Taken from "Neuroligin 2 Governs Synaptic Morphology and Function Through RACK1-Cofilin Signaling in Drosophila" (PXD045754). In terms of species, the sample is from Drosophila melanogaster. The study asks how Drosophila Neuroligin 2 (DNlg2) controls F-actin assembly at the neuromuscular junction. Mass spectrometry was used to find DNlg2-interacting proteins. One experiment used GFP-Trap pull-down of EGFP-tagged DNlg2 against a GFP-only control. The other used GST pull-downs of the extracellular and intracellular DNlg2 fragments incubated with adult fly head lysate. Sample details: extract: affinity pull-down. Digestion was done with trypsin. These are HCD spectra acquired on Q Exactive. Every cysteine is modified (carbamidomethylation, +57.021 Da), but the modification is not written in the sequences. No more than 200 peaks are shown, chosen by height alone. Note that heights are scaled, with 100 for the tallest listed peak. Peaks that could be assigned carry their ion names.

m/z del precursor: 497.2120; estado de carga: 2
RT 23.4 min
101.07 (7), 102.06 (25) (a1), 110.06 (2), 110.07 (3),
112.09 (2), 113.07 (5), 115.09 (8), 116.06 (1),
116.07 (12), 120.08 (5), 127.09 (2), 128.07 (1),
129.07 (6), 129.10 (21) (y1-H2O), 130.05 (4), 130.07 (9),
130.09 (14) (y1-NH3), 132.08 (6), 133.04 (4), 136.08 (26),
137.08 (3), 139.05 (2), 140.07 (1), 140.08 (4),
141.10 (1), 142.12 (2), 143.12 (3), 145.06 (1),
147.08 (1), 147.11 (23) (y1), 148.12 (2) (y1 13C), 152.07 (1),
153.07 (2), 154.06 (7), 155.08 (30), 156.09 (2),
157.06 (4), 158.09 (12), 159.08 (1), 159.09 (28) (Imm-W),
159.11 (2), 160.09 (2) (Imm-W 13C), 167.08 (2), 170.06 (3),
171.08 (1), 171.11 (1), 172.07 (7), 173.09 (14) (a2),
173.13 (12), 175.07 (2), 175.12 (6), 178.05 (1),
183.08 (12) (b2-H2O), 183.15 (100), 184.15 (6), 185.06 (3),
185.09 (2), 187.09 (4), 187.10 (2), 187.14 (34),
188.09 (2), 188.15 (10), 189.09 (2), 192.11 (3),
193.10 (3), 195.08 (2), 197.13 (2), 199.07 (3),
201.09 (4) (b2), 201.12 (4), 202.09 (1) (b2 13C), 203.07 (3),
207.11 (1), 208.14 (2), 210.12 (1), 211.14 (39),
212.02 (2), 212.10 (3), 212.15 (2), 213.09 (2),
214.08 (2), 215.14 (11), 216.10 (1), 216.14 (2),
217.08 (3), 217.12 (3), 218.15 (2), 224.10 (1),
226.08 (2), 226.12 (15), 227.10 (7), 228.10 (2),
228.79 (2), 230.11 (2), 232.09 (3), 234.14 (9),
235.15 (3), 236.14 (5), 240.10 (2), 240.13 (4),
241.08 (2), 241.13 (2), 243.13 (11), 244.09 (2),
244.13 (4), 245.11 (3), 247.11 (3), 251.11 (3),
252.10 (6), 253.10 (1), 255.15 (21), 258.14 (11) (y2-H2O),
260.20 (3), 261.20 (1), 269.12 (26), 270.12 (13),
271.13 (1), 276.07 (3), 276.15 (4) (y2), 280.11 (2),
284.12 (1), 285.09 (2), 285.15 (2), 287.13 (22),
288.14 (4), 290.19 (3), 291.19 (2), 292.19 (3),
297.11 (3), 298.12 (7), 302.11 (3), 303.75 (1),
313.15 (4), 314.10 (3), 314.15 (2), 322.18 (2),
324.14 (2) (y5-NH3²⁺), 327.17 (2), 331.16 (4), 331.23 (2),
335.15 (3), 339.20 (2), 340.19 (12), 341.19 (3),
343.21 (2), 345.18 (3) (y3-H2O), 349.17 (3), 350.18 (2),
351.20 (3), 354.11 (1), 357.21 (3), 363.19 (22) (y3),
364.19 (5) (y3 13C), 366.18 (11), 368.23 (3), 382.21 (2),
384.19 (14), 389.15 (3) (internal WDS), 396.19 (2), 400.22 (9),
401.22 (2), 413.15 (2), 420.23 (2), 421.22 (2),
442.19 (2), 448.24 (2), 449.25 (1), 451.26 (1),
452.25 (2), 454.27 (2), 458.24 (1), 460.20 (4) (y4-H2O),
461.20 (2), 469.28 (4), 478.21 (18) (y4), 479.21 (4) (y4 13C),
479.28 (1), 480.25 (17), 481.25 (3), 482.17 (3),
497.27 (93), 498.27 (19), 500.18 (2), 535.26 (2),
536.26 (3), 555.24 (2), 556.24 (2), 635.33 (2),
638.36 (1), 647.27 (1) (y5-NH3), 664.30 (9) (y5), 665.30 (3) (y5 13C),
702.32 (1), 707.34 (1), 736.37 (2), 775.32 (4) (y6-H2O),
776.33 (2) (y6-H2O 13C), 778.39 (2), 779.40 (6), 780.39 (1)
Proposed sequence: EAEWDSEK, 99%
Formula: C42H60N10O18
Precursor mass error: +0.7 ppm
Cleavages seen: 6 of 7
Organism: Drosophila melanogaster
Order taken from the database: E1-A2